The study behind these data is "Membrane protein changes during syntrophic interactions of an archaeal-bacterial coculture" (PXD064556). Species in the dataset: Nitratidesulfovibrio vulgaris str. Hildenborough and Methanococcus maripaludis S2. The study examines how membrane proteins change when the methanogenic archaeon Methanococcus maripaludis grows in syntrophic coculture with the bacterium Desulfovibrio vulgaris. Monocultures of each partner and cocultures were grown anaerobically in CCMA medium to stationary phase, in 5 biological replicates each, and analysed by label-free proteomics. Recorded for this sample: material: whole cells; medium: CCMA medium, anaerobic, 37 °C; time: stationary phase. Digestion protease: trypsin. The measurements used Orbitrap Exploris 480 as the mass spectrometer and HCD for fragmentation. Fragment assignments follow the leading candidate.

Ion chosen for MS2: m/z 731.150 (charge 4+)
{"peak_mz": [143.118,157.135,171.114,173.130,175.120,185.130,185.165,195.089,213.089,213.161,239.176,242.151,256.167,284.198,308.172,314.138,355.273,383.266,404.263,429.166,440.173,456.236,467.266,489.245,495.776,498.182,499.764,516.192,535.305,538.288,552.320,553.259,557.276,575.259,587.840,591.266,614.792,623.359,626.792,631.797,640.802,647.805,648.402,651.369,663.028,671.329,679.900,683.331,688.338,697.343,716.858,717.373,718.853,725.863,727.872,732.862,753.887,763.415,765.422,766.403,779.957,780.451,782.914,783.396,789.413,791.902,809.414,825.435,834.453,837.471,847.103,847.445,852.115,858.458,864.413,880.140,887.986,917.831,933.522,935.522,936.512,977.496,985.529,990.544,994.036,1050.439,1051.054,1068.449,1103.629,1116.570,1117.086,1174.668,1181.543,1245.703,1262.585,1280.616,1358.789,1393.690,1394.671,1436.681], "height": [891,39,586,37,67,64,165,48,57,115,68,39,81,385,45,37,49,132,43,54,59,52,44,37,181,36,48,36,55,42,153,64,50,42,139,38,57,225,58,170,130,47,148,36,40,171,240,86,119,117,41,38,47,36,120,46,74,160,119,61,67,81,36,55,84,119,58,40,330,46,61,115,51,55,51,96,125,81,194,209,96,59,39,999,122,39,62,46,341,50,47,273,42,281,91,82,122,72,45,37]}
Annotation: 175.12 y_1 | 404.26 y_3 | 535.31 y_4 | 763.42 y_6 | 834.45 y_7 | 933.52 y_8 | 467.27 y_8++ | 990.54 y_9 | 495.78 y_9++ | 1103.63 y_10 | 552.32 y_10++ | 1174.67 y_11 | 587.84 y_11++ | 1245.70 y_12 | 623.36 y_12++ | 1358.79 y_13 | 679.90 y_13++ | 779.96 y_15++ | 837.47 y_16++ | 887.99 y_17++ | 994.04 y_19++ | 663.03 y_19+++ | 1051.05 y_20++ | 1116.57 y_21++ | 809.41 y_23+++ | 847.10 y_24+++ | 880.14 y_25+++ | 917.83 y_26+++ | 171.11 b_2 | 284.20 b_3 | 383.27 b_4 | 935.52 b_9 | 725.86 b_14++ | 936.51 y_18-H2O++ | 985.53 y_19-NH3++ | 716.86 b_14-H2O++ | 143.12 a_2 | 355.27 a_4 | 157.14 int IA-CO | 185.13 int IA | 185.17 int VL-CO | 195.09 int GH | 213.09 int PD | 213.16 int VL | 242.15 int AIG | 256.17 int IAA | 308.17 int LGH | 314.14 int PDT | 429.17 int PDTD | 440.17 int GHMN | 847.45 y_24+++ M+1
Hits: {"AVLVLGHMNPDTDSIIAAIGVADLMTKR": 0.99}
Modifications: none | Chemical formula: C127H217N35O39S2 | Protein: inorganic diphosphatase (ppaC, Q72BJ9) | Position in protein: 2-29 | Protein's organism: Nitratidesulfovibrio vulgaris